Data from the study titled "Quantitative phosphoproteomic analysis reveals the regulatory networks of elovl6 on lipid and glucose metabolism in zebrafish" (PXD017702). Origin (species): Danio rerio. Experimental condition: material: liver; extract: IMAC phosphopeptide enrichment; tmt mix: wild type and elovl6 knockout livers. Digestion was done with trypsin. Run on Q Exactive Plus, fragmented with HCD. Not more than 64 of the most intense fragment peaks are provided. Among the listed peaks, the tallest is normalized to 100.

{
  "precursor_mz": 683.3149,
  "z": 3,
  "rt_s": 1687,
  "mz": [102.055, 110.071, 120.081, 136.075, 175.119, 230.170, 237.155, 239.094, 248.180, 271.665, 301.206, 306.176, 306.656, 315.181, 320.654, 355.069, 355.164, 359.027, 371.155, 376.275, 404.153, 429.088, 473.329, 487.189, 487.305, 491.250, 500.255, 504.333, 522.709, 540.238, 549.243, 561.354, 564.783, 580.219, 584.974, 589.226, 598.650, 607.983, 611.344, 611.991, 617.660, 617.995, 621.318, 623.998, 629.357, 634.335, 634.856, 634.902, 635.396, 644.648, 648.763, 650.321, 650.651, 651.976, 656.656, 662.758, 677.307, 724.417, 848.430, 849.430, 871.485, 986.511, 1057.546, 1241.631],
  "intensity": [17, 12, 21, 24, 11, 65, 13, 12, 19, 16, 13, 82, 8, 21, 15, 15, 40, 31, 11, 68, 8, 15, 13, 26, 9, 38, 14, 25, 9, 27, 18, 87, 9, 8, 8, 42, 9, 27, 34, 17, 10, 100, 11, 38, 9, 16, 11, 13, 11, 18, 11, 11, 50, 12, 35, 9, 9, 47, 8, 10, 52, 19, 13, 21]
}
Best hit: [TMT6plex]-SRS[Phospho]S[Phospho]PSADFYGQK[TMT6plex]
Probability correct: 0.75
Alternative assignments: [TMT6plex]-S[Phospho]RSS[Phospho]PSADFYGQK[TMT6plex] (0.20)
Same sequence; the site is what is uncertain.
Peak assignments for the first candidate: 120.081 is Imm-F, 136.075 is Imm-Y, 230.170 is intact tag, 237.155 is b2^2+, 271.665 is b3-H3PO4^2+, 320.654 is b3^2+, 355.164 is b4-H3PO4^2+, 371.155 is internal-PSAD, 376.275 is y1, 404.153 is b4^2+, 487.189 is b6-H2O^2+, 487.305 is y2-NH3, 504.333 is y2, 522.709 is b7-H2O^2+, 540.238 is b8-H3PO4^2+, 561.354 is y3, 580.219 is b8-H2O^2+, 589.226 is b8^2+, 621.318 is y9^2+, 650.651 is p-H3PO4^3+, 662.758 is b9^2+, 677.307 is p-H2O^3+, 724.417 is y4, 871.485 is y5, 986.511 is y6, 1057.546 is y7, 1241.631 is y9